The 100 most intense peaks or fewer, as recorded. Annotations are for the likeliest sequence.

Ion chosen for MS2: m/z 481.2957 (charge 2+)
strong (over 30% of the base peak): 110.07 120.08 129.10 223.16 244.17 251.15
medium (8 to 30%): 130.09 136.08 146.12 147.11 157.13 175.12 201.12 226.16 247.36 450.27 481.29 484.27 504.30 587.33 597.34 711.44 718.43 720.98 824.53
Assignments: 147.11 y1; 244.17 y2; 711.44 y7; 824.53 y8; 251.15 b2; 504.30 b5; 718.43 b7; 129.10 y1-H2O; 130.09 y1-NH3; 226.16 y2-H2O; 587.33 b6-H2O; 223.16 a2; 201.12 VT internal; 110.07 immonium H
Peptide: HLGPVTLPK
Confidence: 99%
Mods: none
Chemical formula: C45H76N12O11
Theoretical neutral mass: 960.5757 Da
Mass error: +1.2 ppm
Intensity explained: 73%
Backbone bonds with an ion: 5 of 8
Source protein: CD83 antigen (Cd83, O88324)
Residues: 184-192
Neutral mass: 960.577 Da

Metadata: This one is from Mus musculus. The digest was prepared with trypsin. Acquisition details: instrument Orbitrap Exploris 480, fragmentation HCD.